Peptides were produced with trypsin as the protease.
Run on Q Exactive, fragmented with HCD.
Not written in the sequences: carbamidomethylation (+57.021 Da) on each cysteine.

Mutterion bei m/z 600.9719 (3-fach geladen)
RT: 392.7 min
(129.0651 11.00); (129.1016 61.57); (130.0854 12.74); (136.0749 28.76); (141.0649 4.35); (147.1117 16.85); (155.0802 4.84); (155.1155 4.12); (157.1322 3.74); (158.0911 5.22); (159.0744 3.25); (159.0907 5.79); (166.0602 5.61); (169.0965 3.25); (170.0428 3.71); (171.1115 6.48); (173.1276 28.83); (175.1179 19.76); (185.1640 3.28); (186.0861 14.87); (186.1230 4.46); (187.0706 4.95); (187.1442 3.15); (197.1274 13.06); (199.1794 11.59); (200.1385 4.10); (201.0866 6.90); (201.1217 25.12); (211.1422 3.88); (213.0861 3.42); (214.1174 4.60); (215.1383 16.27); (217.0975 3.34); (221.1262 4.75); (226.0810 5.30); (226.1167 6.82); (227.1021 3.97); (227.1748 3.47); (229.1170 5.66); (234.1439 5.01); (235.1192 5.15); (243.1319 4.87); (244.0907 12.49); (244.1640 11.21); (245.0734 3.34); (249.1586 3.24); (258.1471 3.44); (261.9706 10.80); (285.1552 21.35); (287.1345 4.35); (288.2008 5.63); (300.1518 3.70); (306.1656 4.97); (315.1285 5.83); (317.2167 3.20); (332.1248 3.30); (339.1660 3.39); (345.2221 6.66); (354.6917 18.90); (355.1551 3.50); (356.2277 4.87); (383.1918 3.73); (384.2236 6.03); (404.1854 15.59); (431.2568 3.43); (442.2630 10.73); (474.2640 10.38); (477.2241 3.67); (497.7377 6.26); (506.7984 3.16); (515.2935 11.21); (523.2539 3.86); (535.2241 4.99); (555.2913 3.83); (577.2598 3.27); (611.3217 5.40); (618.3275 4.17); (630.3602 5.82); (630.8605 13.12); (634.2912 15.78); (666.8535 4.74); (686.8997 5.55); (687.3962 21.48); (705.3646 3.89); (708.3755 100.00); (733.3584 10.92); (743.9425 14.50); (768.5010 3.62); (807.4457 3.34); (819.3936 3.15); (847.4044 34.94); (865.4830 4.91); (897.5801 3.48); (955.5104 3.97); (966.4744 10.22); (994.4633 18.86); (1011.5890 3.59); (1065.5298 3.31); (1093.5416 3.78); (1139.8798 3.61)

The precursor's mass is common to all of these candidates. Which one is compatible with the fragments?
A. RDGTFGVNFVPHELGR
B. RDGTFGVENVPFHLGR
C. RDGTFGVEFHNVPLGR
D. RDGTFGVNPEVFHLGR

A.

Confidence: probable, 90%
Peak labels: 175.12 is y(1), 345.22 is y(3), 474.26 is y(4), 611.32 is y(5), 306.17 is y(5)++, 708.38 is y(6), 354.69 is y(6)++, 807.45 is y(7), 634.29 is b(6), 733.36 is b(7), 847.40 is b(8), 994.46 is b(9), 497.74 is b(9)++, 1093.54 is b(10), 158.09 is y(1)-NH3, 705.36 is a(7), 966.47 is a(9), 300.15 is internal-ELG